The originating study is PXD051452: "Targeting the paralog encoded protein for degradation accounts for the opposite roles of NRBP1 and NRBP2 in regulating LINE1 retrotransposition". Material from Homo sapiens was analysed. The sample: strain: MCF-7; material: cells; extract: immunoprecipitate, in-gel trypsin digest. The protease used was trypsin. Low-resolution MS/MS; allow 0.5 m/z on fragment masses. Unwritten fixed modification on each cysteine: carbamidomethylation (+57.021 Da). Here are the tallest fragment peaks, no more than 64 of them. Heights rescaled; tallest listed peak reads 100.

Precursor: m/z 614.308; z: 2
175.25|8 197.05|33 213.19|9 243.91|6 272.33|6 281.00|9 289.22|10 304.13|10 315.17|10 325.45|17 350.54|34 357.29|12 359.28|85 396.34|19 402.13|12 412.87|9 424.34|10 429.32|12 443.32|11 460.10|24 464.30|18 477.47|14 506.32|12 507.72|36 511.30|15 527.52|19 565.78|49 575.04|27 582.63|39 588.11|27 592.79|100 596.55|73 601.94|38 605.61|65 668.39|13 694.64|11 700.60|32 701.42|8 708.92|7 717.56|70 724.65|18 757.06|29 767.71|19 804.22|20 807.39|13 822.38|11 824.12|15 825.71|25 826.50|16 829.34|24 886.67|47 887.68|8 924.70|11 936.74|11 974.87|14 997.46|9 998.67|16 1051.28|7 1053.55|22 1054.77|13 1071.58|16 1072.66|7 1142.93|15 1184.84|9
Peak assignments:
m/z 175.25: y(1)+
m/z 304.13: y(2)+
m/z 460.10: y(3)+
m/z 717.56: y(5)+
m/z 359.28: y(5)++
m/z 565.78: y(9)++
m/z 197.05: b(2)+
m/z 325.45: b(3)+
m/z 396.34: b(4)+
m/z 511.30: b(5)+
m/z 1053.55: b(9)+
m/z 527.52: b(9)++
m/z 443.32: y(3)-NH3+ or y(7)-H2O++
m/z 605.61: p-H2O++
Possible peptides:
1. [Delta:H(2)C(2)]-AVQADQERER (90%)
Mods: an acetaldehyde adduct on the N-terminus | Bonds covered: 8 of 9 | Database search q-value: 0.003 | Source protein: Leucine-rich repeat-containing protein 59 (LRRC59, Q96AG4) | Organism: Homo sapiens | Residues the ladder does not order: Q6-E7